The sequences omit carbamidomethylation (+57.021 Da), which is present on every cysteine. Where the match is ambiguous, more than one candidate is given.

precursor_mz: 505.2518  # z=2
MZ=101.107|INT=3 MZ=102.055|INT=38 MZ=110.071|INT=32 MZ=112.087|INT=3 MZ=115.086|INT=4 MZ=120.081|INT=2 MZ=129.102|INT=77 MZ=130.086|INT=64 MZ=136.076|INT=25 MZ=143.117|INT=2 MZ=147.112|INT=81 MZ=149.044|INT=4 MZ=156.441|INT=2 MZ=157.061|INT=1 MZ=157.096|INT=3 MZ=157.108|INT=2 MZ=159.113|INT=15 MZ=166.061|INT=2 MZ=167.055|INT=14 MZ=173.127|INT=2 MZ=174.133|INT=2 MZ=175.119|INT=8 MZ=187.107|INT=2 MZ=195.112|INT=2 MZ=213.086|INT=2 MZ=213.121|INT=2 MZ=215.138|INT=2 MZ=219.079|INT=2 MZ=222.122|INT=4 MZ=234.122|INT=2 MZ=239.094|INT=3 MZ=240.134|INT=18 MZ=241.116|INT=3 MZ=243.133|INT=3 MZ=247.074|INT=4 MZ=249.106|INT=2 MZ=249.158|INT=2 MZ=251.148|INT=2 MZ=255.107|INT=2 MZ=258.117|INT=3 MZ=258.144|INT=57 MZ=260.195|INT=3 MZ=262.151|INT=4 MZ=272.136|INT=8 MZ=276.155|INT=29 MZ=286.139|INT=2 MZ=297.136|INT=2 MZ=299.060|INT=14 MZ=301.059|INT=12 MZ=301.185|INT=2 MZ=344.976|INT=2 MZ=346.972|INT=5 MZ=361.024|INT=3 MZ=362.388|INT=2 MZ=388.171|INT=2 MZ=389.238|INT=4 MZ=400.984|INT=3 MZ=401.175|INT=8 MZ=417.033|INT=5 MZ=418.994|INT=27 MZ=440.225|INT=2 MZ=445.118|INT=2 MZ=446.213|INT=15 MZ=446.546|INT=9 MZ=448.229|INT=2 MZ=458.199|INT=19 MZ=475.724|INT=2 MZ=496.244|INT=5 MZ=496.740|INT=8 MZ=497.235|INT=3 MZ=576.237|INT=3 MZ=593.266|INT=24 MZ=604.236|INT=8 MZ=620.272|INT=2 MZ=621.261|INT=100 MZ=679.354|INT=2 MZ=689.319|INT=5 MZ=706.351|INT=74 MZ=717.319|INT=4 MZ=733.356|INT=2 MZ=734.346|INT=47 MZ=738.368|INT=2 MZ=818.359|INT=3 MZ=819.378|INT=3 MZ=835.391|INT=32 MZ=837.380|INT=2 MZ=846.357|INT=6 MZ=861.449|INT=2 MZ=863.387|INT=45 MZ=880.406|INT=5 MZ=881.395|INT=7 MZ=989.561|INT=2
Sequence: no reliable match

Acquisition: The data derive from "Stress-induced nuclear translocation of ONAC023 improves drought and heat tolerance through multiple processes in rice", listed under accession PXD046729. In terms of species, the sample is from Oryza sativa. The instrument used was LTQ Orbitrap Velos.